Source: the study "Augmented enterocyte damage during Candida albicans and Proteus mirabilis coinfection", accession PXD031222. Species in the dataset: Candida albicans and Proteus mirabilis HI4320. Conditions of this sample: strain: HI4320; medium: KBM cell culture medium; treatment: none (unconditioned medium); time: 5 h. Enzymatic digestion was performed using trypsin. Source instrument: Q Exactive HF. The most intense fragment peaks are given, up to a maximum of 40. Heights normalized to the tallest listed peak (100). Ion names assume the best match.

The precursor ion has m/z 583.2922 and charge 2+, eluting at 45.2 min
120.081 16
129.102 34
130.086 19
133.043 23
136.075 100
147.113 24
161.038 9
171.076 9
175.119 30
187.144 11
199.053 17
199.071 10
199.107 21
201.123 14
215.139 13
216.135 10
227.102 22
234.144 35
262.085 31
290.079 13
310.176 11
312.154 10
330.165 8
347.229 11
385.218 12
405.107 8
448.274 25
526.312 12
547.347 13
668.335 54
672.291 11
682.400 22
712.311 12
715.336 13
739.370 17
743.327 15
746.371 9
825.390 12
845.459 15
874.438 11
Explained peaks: 129.102 y1-H2O, 130.086 y1-NH3, 133.043 a1, 147.113 y1, 216.135 y2-H2O, 234.144 y2, 262.085 a2, 290.079 b2, 312.154 DTL-H2O internal, 330.165 DTL internal, 347.229 y3, 405.107 b3, 448.274 y4, 547.347 y5
Best match: C(cam)EDTLVTLSK (99%)
Molecular formula: C48H84N12O19S
Precursor error: +0.2 ppm
Explained intensity: 35%
Bond coverage: 7 of 9
Protein: 33 kDa chaperonin (hslO, B4F026)
Position in protein: 242-251
Order not shown by the fragments: C1-E2, T4-L5
Looks chimeric with: REVPADAYYGVHTLR [z=3] - 175.119 y1, 385.218 b3, 526.312 y4, 668.335 b6, 682.400 y6, 739.370 b7, 845.459 y7